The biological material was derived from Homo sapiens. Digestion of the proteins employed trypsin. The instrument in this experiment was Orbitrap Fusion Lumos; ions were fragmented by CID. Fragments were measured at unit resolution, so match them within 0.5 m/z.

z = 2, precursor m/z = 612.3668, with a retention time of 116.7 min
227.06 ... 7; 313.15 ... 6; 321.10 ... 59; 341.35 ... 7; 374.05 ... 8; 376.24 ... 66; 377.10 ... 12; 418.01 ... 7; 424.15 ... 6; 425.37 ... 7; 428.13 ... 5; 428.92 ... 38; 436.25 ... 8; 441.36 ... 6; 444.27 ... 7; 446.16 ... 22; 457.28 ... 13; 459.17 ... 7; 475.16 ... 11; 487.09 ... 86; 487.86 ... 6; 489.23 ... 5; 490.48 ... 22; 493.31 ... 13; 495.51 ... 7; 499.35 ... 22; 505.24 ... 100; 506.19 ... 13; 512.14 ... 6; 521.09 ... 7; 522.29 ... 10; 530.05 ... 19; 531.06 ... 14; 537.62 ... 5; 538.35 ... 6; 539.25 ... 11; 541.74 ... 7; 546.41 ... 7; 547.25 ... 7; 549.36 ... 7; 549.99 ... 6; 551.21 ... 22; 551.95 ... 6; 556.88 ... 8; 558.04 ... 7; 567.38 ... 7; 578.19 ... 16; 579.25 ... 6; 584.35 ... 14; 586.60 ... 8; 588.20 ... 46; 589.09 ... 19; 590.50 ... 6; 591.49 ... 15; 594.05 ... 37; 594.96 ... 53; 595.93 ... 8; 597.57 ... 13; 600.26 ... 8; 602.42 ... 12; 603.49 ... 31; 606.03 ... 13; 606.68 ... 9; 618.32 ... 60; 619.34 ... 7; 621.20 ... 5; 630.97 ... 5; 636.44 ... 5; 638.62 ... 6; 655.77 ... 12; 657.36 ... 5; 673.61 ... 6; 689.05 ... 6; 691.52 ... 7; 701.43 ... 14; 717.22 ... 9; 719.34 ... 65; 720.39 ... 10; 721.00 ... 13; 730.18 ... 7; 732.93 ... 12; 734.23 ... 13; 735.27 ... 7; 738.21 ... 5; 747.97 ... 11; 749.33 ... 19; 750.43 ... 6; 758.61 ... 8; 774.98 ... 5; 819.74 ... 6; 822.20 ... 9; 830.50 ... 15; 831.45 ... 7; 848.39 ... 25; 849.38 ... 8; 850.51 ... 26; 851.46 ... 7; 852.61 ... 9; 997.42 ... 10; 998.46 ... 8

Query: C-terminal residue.
Lysine, written K.

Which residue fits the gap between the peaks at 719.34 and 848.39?
Here the gap is 129.05, a match for glutamate (E) with its residue mass of 129.04.

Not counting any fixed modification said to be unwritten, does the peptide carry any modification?
Affirmative: a TMT 6/10/11-plex tag on K8.

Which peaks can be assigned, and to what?
b2 227.06
y1 376.24
y1 iso1 377.10
b4-H2O 457.28
b4 475.16
y6 2+ 499.35
y2 505.24
y2 iso1 506.19
b5-H2O 588.20
b5-H2O iso1 589.09
prec-H2O 2+ 603.49
y3 618.32
y3 iso1 619.34
b6-H2O 701.43
b6 719.34
b6 iso1 720.39
y4 749.33
y4 iso1 750.43
b7 848.39
b7 iso1 849.38
y5 850.51
y5 iso1 851.46
y6 997.42
y6 iso1 998.46

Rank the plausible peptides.
LLFTMLEK[+229.1629]
Confidence: 99%

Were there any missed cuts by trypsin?
None present.

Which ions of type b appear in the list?
b2, b4, b6 and b7.

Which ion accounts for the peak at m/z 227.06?
That's b2 at m/z 227.06, in other words the first 2 residues (LL), charge 1+.

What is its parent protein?
Condensin complex subunit 1 (NCAPD2, Q15021), residues 1058 to 1065.